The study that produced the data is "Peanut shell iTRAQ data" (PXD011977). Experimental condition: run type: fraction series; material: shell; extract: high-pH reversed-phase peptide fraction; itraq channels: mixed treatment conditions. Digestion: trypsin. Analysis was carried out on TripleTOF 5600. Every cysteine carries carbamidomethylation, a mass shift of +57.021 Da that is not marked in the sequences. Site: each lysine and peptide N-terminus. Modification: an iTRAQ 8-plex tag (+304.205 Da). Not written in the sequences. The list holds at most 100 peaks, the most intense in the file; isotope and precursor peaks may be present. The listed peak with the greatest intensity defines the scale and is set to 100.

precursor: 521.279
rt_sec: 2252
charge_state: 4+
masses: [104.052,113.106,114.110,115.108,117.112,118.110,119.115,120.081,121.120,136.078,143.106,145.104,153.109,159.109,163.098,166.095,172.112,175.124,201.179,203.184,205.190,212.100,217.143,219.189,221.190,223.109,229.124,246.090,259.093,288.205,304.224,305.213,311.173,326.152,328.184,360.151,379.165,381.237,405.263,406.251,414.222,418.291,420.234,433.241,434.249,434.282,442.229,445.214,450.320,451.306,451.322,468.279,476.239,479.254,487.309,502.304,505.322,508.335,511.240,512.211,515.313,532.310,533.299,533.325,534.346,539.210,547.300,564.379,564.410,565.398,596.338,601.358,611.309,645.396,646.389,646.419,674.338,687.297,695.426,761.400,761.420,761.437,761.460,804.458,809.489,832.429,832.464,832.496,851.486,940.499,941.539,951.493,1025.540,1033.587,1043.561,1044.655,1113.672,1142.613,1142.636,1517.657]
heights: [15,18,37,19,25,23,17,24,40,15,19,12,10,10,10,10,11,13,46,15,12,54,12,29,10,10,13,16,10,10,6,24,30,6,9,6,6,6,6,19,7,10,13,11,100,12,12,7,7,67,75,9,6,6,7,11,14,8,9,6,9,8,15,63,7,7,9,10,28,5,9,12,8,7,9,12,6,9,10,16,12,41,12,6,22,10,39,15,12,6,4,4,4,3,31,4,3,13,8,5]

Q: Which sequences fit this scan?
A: EVLDAPNVMNMIK - high, 99%

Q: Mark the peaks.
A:
M immonium	104.052
tag reporter	113.106
tag reporter	114.110
tag reporter	115.108
tag reporter	117.112
tag reporter	118.110
tag reporter	119.115
tag reporter	121.120
tag ion	305.213
internal-PNV	311.173
b1	434.249
y1	451.322
a2	505.322
b2-18	515.313
b2	533.325
y2	564.410
b3	646.419
internal-PNVMNM	687.297
b4	761.437
y4	809.489
b5	832.464
b7-18	1025.540
b7	1043.561
b8	1142.636

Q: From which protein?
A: Protein pelota homolog (Ahy_A09g043953, A0A445BJB4), residues 250 to 262 (shared; other genes: 4).

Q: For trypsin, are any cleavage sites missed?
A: Zero missed sites.